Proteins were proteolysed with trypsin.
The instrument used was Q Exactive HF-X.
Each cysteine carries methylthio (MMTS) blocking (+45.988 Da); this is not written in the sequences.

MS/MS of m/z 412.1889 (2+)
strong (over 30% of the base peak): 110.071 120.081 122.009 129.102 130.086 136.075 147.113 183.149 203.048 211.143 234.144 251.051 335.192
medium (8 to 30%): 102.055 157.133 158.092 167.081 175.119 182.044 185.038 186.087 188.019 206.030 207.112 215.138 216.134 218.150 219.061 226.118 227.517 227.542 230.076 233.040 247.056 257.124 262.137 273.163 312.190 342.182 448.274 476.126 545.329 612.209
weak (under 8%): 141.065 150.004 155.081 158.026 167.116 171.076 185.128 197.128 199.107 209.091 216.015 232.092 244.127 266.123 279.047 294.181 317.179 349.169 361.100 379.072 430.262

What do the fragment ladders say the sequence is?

The 2+ precursor at m/z 412.1889 corresponds to a neutral mass of 822.363 Da.

y-ion series, C-terminus onward, starting at 19.018 (water plus a proton):
y1 147.113: +128.095 = K
y2 234.144: +87.031 = S
y3 335.192: +101.048 = T
y4 448.274: +113.082 = L/I
y5 545.329: +97.055 = P
Last y -> MH+ (whole peptide): 278.04 = a mass that would fit C(+45.99) + E

Sequence with mass gaps: (278.04 Da)PLTSK. L = Leu or Ile.

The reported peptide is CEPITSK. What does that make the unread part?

C[+45.9877]E weighs 278.039, for the gap of 278.04.
Calculated mass 822.362 Da; observed 822.363 Da.

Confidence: 98%
What each peak is:
E immonium	102.055
a1	122.009
y1-H2O	129.102
y1-NH3	130.086
y1	147.113
y2-H2O	216.134
y2	234.144
a2	251.051
y5^2+	273.163
b2	279.047
int(PIT-H2O)	294.181
int(PIT)	312.190
y3-H2O	317.179
y3	335.192
y4-H2O	430.262
y4	448.274
y5	545.329